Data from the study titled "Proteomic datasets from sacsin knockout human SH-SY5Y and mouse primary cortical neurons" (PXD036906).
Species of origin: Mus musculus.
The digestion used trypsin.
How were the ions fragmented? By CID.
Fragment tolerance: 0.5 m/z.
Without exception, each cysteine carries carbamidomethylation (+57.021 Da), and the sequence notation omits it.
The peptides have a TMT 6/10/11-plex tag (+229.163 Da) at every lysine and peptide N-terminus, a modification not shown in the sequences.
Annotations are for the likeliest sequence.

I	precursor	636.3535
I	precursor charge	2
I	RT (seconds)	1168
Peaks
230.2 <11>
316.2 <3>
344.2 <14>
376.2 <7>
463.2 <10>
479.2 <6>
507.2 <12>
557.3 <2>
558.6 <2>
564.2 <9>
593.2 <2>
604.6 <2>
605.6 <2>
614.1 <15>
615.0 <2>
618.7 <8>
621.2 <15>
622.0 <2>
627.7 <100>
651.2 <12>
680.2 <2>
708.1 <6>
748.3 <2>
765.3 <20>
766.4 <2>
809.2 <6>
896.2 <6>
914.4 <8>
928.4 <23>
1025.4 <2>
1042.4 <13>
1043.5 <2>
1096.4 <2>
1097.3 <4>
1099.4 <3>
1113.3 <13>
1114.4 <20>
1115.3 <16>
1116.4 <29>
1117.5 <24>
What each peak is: 376.2 [y1]; 463.2 [y2]; 564.2 [y3]; 651.2 [y4]; 765.3 [y5]; 928.4 [y6]; 344.2 [b1]; 507.2 [b2]; 621.2 [b3]; 708.1 [b4]; 809.2 [b5]; 896.2 [b6]; 748.3 [y5-NH3]; 316.2 [a1]; 479.2 [a2]; 593.2 [a3]; 627.7 [prec-H2O++]; 622.0 [b3 M+1]; 766.4 [y5 M+1]
Plausible peptides:
- NYNSTSK: near certain, 99%
Modified residues: only the fixed ones
Molecular formula: C49[13C]8H92N12[15N]2O18
Monoisotopic mass: 1270.6923 Da
Matched intensity: 59%
Cleavages seen: 6 of 6
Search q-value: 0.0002
Taxon: Mus musculus
Measured neutral mass: 1270.692 Da
Residues whose order the peaks leave open: none